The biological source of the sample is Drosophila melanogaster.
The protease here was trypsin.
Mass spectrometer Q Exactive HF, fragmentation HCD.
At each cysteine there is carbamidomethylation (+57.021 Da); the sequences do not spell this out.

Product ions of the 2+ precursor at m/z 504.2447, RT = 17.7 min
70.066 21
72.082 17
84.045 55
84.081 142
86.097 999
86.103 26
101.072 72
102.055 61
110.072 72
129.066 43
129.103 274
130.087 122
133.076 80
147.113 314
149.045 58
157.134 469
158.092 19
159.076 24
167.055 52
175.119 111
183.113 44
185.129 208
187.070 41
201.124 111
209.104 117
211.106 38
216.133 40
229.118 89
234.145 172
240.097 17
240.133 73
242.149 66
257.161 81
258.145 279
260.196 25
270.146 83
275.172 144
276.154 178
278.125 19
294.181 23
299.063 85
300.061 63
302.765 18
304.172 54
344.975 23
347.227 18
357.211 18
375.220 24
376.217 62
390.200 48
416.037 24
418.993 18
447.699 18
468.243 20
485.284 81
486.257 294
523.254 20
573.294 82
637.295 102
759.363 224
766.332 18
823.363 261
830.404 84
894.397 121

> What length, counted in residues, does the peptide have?
Residue count: 10.

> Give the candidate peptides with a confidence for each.
LAGENM[+15.9949]TGAK [99%]

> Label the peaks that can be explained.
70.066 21 ?
72.082 17 ?
84.045 55 immonium E-H2O
84.081 142 immonium K-NH3
86.097 999 immonium L/I
86.103 26 ?
101.072 72 AG-CO internal
102.055 61 immonium E
110.072 72 ?
129.066 43 AG internal
129.103 274 y1-H2O
130.087 122 y1-NH3
133.076 80 ?
147.113 314 y1
149.045 58 ?
157.134 469 a2
158.092 19 ?
159.076 24 TG internal
167.055 52 ?
175.119 111 ?
183.113 44 ?
185.129 208 b2
187.070 41 GE internal
201.124 111 y2-NH3
209.104 117 ?
211.106 38 ?
216.133 40 ?
229.118 89 ?
234.145 172 ?
240.097 17 ?
240.133 73 ?
242.149 66 b3
257.161 81 y3-H2O
258.145 279 y3-NH3
260.196 25 ?
270.146 83 ?
275.172 144 y3
276.154 178 ?
278.125 19 ?
294.181 23 ?
299.063 85 ?
300.061 63 ?
302.765 18 ?
304.172 54 ?
344.975 23 ?
347.227 18 ?
357.211 18 ?
375.220 24 ?
376.217 62 y4
390.200 48 ?
416.037 24 ?
418.993 18 ?
447.699 18 y9(2+)
468.243 20 ?
485.284 81 ?
486.257 294 ?
523.254 20 y5
573.294 82 y6-CH4SO
637.295 102 y6
759.363 224 y8-CH4SO
766.332 18 y7
823.363 261 y8
830.404 84 y9-CH4SO
894.397 121 y9

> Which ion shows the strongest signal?
Assignment for m/z 86.097: immonium L/I, i.e. the immonium ion of leucine or isoleucine.

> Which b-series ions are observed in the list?
b2 and b3.

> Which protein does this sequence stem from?
Putative apoptosis-inducing factor 1, mitochondrial (AIF, Q9VQ79), residues 590 to 599 (not unique: other genes encoding it, 1).